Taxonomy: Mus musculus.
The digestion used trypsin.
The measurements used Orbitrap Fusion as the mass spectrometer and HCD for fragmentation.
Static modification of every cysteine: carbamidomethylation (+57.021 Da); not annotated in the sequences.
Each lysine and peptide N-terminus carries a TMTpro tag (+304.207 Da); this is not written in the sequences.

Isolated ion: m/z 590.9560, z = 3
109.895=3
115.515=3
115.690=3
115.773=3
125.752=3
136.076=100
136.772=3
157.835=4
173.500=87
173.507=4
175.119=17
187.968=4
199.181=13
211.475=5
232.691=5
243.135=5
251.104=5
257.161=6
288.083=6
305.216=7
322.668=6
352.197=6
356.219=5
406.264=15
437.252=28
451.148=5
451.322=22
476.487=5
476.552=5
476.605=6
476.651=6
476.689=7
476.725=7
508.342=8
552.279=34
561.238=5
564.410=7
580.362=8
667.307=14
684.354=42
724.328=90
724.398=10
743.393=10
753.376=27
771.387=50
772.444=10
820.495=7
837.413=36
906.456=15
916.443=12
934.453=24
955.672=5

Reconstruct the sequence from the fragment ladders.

The precursor m/z of 590.9560 at charge 3+ translates to a neutral mass of 1769.846 Da.

y ions in order from the C-terminus, measured from water plus a proton (19.018):
y1 175.119: +156.101 = R
y3 437.252: +262.133 = possibly V + Y (order not shown)
y4 552.279: +115.027 = D
y5 667.307: +115.028 = D
y6 724.328: +57.021 = G
y7 837.413: +113.085 = L/I
From the last y ion up to MH+: 933.44 = an unresolved gap

The b ions, taken from the N-terminus, build up from a proton (1.007):
b1 406.264: +405.257 = T with the terminal +304.21
b3 684.354: +278.090 = possibly D + Y, or F + M, or M + M(+15.99) (order not shown)
b4 771.387: +87.033 = S
b5 934.453: +163.066 = Y

Putting the steps together: T[278.090 Da]SYLGDD[262.133 Da]R. This is not a full sequence. Leu and Ile weigh the same, so both are written L.

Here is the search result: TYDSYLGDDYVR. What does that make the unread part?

YD weighs 278.090, for the gap of 278.090.
YV weighs 262.132, for the gap of 262.133.
The peptide's calculated mass is 1769.843 Da.

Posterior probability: 99%
Peak assignments: 136.076: imm. Y, 175.119: y1, 251.104: internal SY, 257.161: y2-NH3, 288.083: internal GDD, 305.216: whole tag, 406.264: b1, 437.252: y3, 451.148: internal GDDY, 552.279: y4, 667.307: y5, 684.354: b3, 724.328: y6, 743.393: a4, 753.376: b4-H2O, 771.387: b4, 837.413: y7, 906.456: a5, 916.443: b5-H2O, 934.453: b5